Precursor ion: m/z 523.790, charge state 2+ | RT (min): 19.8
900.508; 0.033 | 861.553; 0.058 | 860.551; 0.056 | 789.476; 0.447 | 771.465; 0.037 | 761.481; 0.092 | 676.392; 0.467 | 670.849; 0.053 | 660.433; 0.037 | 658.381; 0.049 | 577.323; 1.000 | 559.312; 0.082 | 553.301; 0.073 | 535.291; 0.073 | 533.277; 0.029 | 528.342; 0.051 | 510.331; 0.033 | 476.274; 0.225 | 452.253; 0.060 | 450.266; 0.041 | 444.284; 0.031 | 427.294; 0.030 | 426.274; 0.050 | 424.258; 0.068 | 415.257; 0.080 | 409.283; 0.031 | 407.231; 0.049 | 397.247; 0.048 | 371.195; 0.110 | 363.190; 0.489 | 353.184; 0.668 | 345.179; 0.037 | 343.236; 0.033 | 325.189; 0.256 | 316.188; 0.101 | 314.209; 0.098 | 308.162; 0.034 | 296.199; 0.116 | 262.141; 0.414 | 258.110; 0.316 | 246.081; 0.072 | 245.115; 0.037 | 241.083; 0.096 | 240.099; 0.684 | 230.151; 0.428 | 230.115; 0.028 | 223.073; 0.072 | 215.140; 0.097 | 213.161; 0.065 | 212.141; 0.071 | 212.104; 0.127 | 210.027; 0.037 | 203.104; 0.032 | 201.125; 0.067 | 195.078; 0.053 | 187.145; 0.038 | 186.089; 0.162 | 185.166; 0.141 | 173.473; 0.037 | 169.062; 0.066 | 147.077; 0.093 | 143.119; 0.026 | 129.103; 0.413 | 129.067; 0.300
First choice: EQLVTLTKD
Chance of being right: 0.99
PTMs: none | Chemical formula: C45H79N11O17 | Monoisotopic mass: 1045.5655 Da | Neutral mass: 1045.565 Da | Order not fixed by the main ion series: E1-Q2, K8-D9
What each peak is:
* 185.166 = LV-CO internal
* 187.145 = TL-CO internal
* 201.125 = VT internal
* 212.141 = TK-H2O internal
* 213.161 = LV internal
* 215.140 = TL internal
* 230.115 = a2
* 230.151 = TK internal
* 240.099 = b2-H2O
* 241.083 = b2-NH3
* 245.115 = y2-NH3
* 258.110 = b2
* 262.141 = y2
* 296.199 = LVT-H2O internal
* 314.209 = LVT internal
* 316.188 = TLT internal
* 343.236 = LTK internal
* 345.179 = y3-H2O
* 353.184 = b3-H2O
* 363.190 = y3
* 371.195 = b3
* 415.257 = VTLT internal
* 427.294 = LVTL internal
* 444.284 = TLTK internal
* 450.266 = y8-H2O²⁺
* 452.253 = b4-H2O
* 476.274 = y4
* 553.301 = b5-H2O
* 559.312 = y5-H2O
* 577.323 = y5
* 658.381 = y6-H2O
* 676.392 = y6
* 771.465 = y7-H2O
* 789.476 = y7
* 900.508 = y8-NH3

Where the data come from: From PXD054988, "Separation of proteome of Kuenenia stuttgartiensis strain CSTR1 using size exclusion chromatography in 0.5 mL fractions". Species of origin: Candidatus Kuenenia stuttgartensis. Recorded for this sample: run type: fraction series; strain: CSTR1; material: cell extract; extract: size exclusion fraction F4 (0.5 mL); fraction: F4. The digest was prepared with trypsin. The instrument was Orbitrap Fusion, and the fragmentation method was HCD.